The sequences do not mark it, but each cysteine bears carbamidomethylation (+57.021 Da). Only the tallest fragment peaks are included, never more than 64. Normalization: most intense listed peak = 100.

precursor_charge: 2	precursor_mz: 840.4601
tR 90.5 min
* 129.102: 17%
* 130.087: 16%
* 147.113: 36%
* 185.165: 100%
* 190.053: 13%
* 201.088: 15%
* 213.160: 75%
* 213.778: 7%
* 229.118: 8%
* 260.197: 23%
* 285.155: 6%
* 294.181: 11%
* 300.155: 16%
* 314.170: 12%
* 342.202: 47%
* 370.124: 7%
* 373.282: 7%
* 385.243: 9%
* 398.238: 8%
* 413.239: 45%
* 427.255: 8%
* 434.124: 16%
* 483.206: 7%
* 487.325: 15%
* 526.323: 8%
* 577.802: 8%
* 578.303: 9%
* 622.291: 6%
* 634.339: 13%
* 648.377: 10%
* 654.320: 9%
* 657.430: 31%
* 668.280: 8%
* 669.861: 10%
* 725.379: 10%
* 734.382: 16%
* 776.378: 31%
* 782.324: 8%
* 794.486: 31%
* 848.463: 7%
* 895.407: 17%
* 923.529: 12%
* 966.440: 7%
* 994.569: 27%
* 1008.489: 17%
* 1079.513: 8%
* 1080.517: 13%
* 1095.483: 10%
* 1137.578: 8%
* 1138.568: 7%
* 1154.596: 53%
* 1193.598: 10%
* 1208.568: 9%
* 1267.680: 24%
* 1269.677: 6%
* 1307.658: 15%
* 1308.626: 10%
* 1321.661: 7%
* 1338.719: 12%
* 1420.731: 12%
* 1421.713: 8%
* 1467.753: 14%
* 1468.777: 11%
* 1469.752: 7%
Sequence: LVEALCAEHGINLIK
Confidence in the match: 99%
Modifications: only the fixed ones
Theoretical neutral mass: 1678.9076 Da
Explained intensity: 74%
Bond coverage: 13 of 14
Interpreted peaks: y1-H2O (129.102), y1-NH3 (130.087), y1 (147.113), a2 (185.165), EA internal (201.088), b2 (213.160), VE internal (229.118), y2 (260.197), GIN internal (285.155), VEA internal (300.155), EAL internal (314.170), b3 (342.202), y3 (373.282), a4 (385.243), GINL internal (398.238), b4 (413.239), y4 (487.325), b5 (526.323), y10++ (577.802), y10++ 13C (578.303), y11++ (634.339), b12++ (654.320), y6 (657.430), y12++ (669.861), y13-H2O++ (725.379), y13++ (734.382), y7 (794.486), y8 (923.529), y9 (994.569), b10 (1080.517), y10-NH3 (1137.578), y10 (1154.596), b11 (1193.598), y11 (1267.680), y12 (1338.719), b13 (1420.731), y13 (1467.753)

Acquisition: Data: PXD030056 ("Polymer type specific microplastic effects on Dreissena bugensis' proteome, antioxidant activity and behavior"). The material is from Dreissena rostriformis bugensis. Recorded for this sample: material: digestive gland. The proteins underwent trypsin digestion. Data were collected on Q Exactive HF-X.